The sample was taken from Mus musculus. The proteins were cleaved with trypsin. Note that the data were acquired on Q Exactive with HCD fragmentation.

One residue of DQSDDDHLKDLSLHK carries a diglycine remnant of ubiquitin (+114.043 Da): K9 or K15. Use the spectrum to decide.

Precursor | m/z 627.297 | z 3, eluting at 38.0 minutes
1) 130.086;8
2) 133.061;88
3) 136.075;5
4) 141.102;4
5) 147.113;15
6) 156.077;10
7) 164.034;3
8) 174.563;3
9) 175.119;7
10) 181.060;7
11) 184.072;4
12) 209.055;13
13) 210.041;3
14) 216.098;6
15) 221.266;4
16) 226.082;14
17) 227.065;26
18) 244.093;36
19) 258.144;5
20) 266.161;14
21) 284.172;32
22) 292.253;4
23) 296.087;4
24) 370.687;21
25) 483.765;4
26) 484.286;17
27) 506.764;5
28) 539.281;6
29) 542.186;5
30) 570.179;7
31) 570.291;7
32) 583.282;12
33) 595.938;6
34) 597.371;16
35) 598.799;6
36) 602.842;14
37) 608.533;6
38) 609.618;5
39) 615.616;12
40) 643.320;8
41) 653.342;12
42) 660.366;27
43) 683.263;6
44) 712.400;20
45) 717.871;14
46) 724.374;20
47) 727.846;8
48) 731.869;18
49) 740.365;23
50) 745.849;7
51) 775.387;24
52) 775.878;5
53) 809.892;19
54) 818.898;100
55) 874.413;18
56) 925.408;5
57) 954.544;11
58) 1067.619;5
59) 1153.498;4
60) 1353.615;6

What is seen for y2 at 284.172, y4 at 484.286 and y6 at 712.400 fits K9 and does not fit K15. Result: site K9, DQSDDDHLK(+114.04)DLSLHK.

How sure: 99%
Assigned peaks: 130.086 [y1-NH3]; 147.113 [y1]; 216.098 [a2]; 226.082 [b2-H2O]; 227.065 [b2-NH3]; 244.093 [b2]; 266.161 [y2-H2O]; 284.172 [y2]; 484.286 [y4]; 597.371 [y5]; 602.842 [y9 2+]; 712.400 [y6]; 717.871 [y11 2+]; 775.387 [y12 2+]; 809.892 [y13-H2O 2+]; 818.898 [y13 2+]; 874.413 [y14-NH3 2+]; 954.544 [y7]; 1067.619 [y8]